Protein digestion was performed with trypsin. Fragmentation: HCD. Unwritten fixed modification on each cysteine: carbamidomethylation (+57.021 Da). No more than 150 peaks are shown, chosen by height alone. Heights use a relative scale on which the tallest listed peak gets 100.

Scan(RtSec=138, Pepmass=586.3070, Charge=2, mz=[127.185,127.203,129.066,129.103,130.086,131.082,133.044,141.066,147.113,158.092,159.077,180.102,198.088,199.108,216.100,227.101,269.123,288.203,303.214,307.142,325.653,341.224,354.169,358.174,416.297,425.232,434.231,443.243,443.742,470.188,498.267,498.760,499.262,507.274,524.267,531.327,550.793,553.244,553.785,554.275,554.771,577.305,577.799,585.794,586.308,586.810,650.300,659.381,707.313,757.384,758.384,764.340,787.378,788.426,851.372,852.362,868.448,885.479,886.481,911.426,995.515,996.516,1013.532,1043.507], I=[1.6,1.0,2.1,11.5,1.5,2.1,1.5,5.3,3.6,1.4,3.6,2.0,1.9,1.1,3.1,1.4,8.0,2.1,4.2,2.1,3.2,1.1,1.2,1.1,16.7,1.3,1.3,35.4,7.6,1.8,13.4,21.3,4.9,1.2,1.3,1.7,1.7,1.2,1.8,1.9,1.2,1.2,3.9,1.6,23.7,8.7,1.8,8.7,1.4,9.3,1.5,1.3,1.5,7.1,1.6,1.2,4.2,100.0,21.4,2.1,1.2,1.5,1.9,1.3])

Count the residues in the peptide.
Number of residues: 10.

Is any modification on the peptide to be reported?
No, nothing to report.

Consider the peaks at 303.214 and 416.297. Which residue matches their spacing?
The interval measures 113.083 and matches leucine or isoleucine (L/I), residue mass 113.084.

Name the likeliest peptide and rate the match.
ASQPEQDIRK (prob. 99%)

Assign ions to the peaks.
y1+ +K 147.113
y2+ +R 303.214
y3+ +I 416.297
y4+ +D 531.327
y5+ +Q 659.381
y6+ +E 788.426
y7+ +P 885.479
y7++ 443.243
y8+ +Q 1013.532
y8++ 507.274
y9++ +S 550.793
b2+ +AS 159.077
y1-H2O+ 129.103
y1-NH3+ 130.086
y7-NH3+ 868.448
y7-H2O++ 434.231
y8-H2O+ 995.515
y8-NH3+ 996.516
y8-H2O++ 498.267
y8-NH3++ 498.760
b2-H2O+ 141.066
b3-H2O+ 269.123
b8-NH3+ 852.362
a2+ 131.082
prec-H2O++ 577.305
prec-NH3++ 577.799
prec++ 586.308
internal-SQ-H2O 198.088
internal-PE-CO 199.108
internal-SQ 216.100
internal-PE 227.101
internal-PEQD 470.188
y7++ 13C 443.742
y8-NH3++ 13C 499.262
prec++ 13C 586.810
y7+ 13C 886.481